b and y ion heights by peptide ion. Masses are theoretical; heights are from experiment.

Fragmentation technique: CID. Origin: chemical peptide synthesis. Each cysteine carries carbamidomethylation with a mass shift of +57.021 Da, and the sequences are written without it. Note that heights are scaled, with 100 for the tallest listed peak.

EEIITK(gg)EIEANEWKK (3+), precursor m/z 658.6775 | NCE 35
231.147 1 y3++
259.092 3 b2
352.690 2 y5++
372.177 3 b3
388.208 9 y6++
452.730 6 y7++
461.287 7 y3
485.261 3 b4
509.272 12 y8++
535.790 2 b8++
573.793 14 y9++
586.308 6 b5
590.330 4 y4
635.830 2 b10++
694.862 34 y10++
704.373 6 y5
745.386 100 y11++
775.410 9 y6
801.928 54 y12++
828.446 3 b6
850.412 1 b13++
858.470 30 y13++
904.452 13 y7
914.460 5 b14++
922.991 6 y14++
1017.536 3 y8

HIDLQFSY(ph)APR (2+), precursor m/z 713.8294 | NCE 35
251.150 20 b2
272.172 6 y2
304.164 3 b5++
343.209 6 y3
366.177 14 b3
479.261 12 b4
531.244 1 y8++
586.238 9 y4
607.320 20 b5
645.300 4 y10++
673.271 31 y5
754.388 12 b6
820.339 47 y6
841.420 3 b7
948.398 1 y7
1061.482 35 y8
1084.450 5 b8
1155.487 11 b9
1176.509 100 y9
1252.540 1 b10
1289.593 13 y10

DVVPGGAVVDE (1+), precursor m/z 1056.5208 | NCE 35
596.304 13 b7
695.372 12 b8
743.357 100 y8
794.441 21 b9
842.425 9 y9
909.468 5 b10

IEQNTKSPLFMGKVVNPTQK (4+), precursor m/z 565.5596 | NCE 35
243.134 7 b2
371.193 2 b3
401.209 2 b7++
416.897 6 y11+++
449.735 2 b8++
473.272 4 y4
485.235 1 b4
485.788 10 y9++
486.943 22 y13+++
492.262 5 b13+++
506.277 4 b9++
515.953 9 y14+++
525.285 2 b14+++
551.308 11 y10++
586.283 3 b5
587.315 3 y5
592.334 4 y16+++
624.842 22 y11++
628.673 2 b17+++
630.349 16 y17+++
645.332 2 b11++
662.356 4 b18+++
673.842 100 b12++
681.384 9 y12++
686.383 4 y6
705.042 2 b19+++
714.378 3 b6
716.049 62 y19+++
729.911 7 y13++
737.890 1 b13++
773.427 11 y14++
785.452 3 y7
787.424 1 b14++
801.410 5 b7
837.474 1 y15++
1011.547 2 b9

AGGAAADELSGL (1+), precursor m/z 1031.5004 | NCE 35
328.162 3 b5
389.239 2 y4
399.199 5 b6
514.226 19 b7
518.282 2 y5
633.309 6 y6
643.268 32 b8
704.346 13 y7
756.352 100 b9
775.383 16 y8
843.384 85 b10
846.420 6 y9
900.406 67 b11
903.442 19 y10
960.463 2 y11

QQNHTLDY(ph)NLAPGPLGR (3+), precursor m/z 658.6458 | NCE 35
298.679 11 y6++
334.198 3 y7++
442.277 3 y4
499.299 5 y5
596.352 100 y6
597.732 33 b9++
609.274 2 b5
626.790 4 y11++
667.389 23 y7
689.793 68 b11++
738.319 2 b12++
766.830 1 b13++
780.473 1 y8
871.898 2 b15++
894.516 1 y9
900.409 1 b16++
1378.579 3 b11

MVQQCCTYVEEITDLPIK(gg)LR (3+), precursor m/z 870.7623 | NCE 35
288.203 3 y2
359.175 6 b3
370.742 8 y5++
427.285 7 y6++
484.798 1 y7++
487.233 7 b4
530.341 7 y3
535.322 6 y8++
591.864 3 y9++
643.425 5 y4
647.264 8 b5
656.385 7 y10++
720.906 6 y11++
740.478 100 y5
770.441 10 y12++
807.295 6 b6
851.972 11 y13++
853.562 40 y6
902.496 7 y14++
908.342 3 b7
968.589 19 y7
982.512 9 y15++
1062.527 28 y16++
1069.636 27 y8
1071.406 18 b8
1126.556 29 y17++
1170.474 11 b9
1182.720 22 y9
1190.585 11 y18++
1218.584 1 b19++
1240.120 3 y19++
1299.517 4 b10
1311.763 3 y10
1428.559 6 b11
1440.806 2 y11
1541.643 1 b12

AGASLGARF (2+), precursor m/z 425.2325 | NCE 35
129.066 2 b2
166.086 8 y1
200.103 5 b3
282.169 1 y5++
287.135 7 b4
322.187 6 y2
325.685 2 y6++
342.693 12 b8++
361.203 9 y7++
389.714 1 y8++
393.224 11 y3
400.219 37 b5
450.246 100 y4
457.241 4 b6
528.278 5 b7
563.330 23 y5
650.362 16 y6
684.379 15 b8
721.399 4 y7
778.421 2 y8

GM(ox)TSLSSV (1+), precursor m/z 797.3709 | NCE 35
292.150 3 y3
306.112 6 b3
393.144 10 b4
405.234 6 y4
492.266 14 y5
506.228 69 b5
593.314 100 y6
680.292 79 b7

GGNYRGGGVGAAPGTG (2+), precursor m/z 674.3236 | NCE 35
331.161 37 y4
402.198 10 y5
509.247 1 b12++
530.257 3 y7
548.258 2 b5
557.773 3 b13++
586.284 4 b14++
629.325 2 y8
636.808 22 b15++
719.322 1 b8
800.390 1 y11
818.390 9 b9
875.412 2 b10
946.449 15 b11
1017.486 100 b12

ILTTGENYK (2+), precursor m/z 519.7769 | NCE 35
227.175 25 b2
328.223 6 b3
406.693 6 y7++
610.283 13 y5
711.331 15 y6
812.378 100 y7
925.463 4 y8

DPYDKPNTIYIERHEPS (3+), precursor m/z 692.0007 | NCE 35
203.103 6 y2
376.150 6 b3
491.177 12 b4
515.751 6 y8++
619.272 25 b5
625.305 19 y5
679.839 6 y11++
728.365 37 y12++
754.348 12 y6
792.412 37 y13++
830.368 12 b7
849.926 50 y14++
867.432 12 y7
871.928 19 b14++
931.416 31 b8
936.450 100 b15++
1030.495 25 y8